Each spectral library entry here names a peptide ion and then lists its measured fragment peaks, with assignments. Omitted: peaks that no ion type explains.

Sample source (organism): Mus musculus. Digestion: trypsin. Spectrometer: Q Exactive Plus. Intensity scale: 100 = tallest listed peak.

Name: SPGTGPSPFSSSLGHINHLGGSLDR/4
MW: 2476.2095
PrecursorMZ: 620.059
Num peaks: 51
173.128 4 internal SL-CO
175.119 30 y1
185.092 16 b2
195.087 7 internal GH
201.123 62 internal SL
217.134 14 internal PF-CO
224.102 7 b3-H2O
242.114 16 b3
245.128 8 internal PF
256.129 4 internal PGT
308.169 6 internal LGH
314.148 6 internal SPF-H2O
325.148 5 b4-H2O
332.159 8 internal SPF
343.159 8 b4
382.170 8 b5-H2O
400.181 8 b5
479.224 6 b6-H2O
484.751 4 y9++
497.233 5 b6
541.283 8 y10++
547.285 9 y5
566.256 25 b7-H2O
584.266 24 b7
598.301 4 y24++++
604.305 100 y6
609.821 11 y11++
629.820 6 y12-NH3++
631.992 18 y18+++
638.331 33 y12++
663.319 5 b21+++
694.872 17 y13++
712.356 5 y21+++
717.390 20 y7
738.391 17 y14++
781.906 21 y15++
810.373 6 b9-H2O
812.392 9 b17++
816.914 7 y16-NH3++
825.420 47 y16++
828.388 7 b9
854.447 14 y8
880.929 5 b18++
898.956 18 y17++
938.970 6 y18-NH3++
947.483 24 y18++
968.489 24 y9
990.988 6 y19++
1071.472 4 b12-H2O
1081.568 15 y10
1275.646 6 y12
Confidence: 95%

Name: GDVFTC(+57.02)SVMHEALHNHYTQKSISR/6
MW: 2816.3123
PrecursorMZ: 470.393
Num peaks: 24
245.124 13 y2-NH3
262.150 27 y2
272.124 28 b3
375.233 28 y3
419.192 8 b4
444.256 15 y4-H2O
457.571 7 y11+++
462.266 100 y4
491.766 14 y8++
502.231 10 b5-H2O
560.297 19 y9++
590.363 34 y5
607.641 27 y15+++
617.319 24 y10++
651.323 26 y16+++
685.852 19 y11++
718.428 14 y6
777.910 12 y13++
778.415 16 y13++ isotope
819.469 32 y7
833.918 18 y14-NH3++
842.431 21 y14++
910.958 15 y15++
982.530 26 y8
Confidence: 99%

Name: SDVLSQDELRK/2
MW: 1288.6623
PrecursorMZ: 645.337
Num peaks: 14
101.071 7 imm. Q
129.102 31 y1-H2O
147.113 12 y1
203.066 26 b2
274.140 11 a3
302.134 76 b3
438.233 9 y7++
494.773 15 y8++
544.306 11 y9++
545.337 15 y4
660.358 18 y5
788.423 29 y6
875.454 100 y7
988.534 35 y8
Confidence: 99%

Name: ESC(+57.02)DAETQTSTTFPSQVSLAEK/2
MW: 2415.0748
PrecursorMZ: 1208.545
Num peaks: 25
248.069 6 internal SC(+57.02)
276.064 8 internal C(+57.02)D
347.101 6 internal C(+57.02)DA
347.192 13 y3
359.101 14 b3-H2O
474.129 22 b4-H2O
545.166 18 b5-H2O
547.310 27 y5
563.182 12 b5
646.379 15 y6
674.210 12 b6-H2O
692.219 11 b6
775.258 17 b7-H2O
812.414 9 y15++
958.520 100 y9
1004.362 8 b9-H2O
1105.590 22 y10
1206.632 18 y11
1307.676 19 y12
1394.727 17 y13
1495.764 38 y14
1606.771 8 y15-NH3
1623.823 9 y15
1724.861 17 y16
1924.966 8 y18
Confidence: 99%